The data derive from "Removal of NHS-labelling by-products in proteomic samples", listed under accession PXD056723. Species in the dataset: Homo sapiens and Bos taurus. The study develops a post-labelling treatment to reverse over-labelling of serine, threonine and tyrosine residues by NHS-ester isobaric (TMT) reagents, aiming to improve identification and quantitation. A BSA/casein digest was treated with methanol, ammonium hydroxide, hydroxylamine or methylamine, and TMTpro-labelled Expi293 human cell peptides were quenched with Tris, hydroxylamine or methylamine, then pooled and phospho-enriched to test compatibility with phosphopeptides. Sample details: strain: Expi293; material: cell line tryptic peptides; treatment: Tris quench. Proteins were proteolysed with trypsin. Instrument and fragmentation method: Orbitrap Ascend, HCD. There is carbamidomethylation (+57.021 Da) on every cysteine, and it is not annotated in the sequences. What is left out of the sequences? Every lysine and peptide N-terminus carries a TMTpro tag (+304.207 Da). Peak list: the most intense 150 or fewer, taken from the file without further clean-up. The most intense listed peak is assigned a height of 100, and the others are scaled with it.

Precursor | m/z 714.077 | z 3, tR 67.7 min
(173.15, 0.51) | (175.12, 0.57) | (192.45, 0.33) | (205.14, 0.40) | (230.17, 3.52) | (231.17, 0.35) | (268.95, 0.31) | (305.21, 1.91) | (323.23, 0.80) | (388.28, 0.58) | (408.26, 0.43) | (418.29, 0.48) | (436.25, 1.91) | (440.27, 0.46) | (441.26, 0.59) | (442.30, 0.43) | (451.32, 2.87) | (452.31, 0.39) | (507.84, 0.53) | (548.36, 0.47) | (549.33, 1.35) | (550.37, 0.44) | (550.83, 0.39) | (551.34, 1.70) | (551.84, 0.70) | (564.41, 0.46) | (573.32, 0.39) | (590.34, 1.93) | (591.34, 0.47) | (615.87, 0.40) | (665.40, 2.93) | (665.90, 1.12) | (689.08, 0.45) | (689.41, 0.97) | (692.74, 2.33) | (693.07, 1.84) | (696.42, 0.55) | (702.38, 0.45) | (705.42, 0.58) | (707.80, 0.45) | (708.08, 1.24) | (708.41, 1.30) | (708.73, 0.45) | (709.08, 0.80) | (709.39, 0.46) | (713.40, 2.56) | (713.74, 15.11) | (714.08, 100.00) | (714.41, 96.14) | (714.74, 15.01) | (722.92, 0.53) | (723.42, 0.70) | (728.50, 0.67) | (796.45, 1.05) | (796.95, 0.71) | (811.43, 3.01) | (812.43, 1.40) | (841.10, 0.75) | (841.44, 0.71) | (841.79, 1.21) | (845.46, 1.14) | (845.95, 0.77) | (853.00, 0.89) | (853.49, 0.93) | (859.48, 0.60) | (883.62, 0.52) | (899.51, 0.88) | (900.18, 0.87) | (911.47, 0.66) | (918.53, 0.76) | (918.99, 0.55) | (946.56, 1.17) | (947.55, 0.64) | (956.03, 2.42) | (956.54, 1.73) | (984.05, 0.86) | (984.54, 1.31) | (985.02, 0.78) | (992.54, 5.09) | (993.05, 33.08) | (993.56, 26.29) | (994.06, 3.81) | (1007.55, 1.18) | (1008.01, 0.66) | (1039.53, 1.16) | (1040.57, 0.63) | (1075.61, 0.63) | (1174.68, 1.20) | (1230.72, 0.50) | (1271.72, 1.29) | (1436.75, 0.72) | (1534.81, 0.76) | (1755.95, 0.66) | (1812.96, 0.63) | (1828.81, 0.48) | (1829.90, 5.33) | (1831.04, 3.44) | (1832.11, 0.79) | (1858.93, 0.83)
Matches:
1. MIFDVESMKK (99%)
Elemental formula: C78[13C]21H165N15[15N]6O25S2
Calculated monoisotopic mass: 2139.2254 Da
Explained intensity: 58%
Bonds covered: 9 of 9
Observed mass: 2139.209 Da
Residues whose order the peaks leave open: none
Assigned peaks: 408.26 a(1)+; 436.25 b(1)+; 442.30 y(2)++; 451.32 y(1)+; 507.84 y(3)++; 549.33 b(2)+; 551.34 y(4)++; 551.84 y(4)++ M+1; 615.87 y(5)++; 665.40 y(6)++; 665.90 y(6)++ M+1; 696.42 b(3)+; 708.08 precursor-H2O+++; 708.41 precursor-H2O+++ M+1; 714.08 precursor+++; 714.41 precursor+++ M+1; 722.92 y(7)++; 723.42 y(7)++ M+1; 796.45 y(8)++; 796.95 y(8)++ M+1; 811.43 b(4)+; 812.43 b(4)+ M+1; 845.46 b(9)++; 853.00 y(9)++; 883.62 y(2)+; 1039.53 b(6)+; 1230.72 y(5)+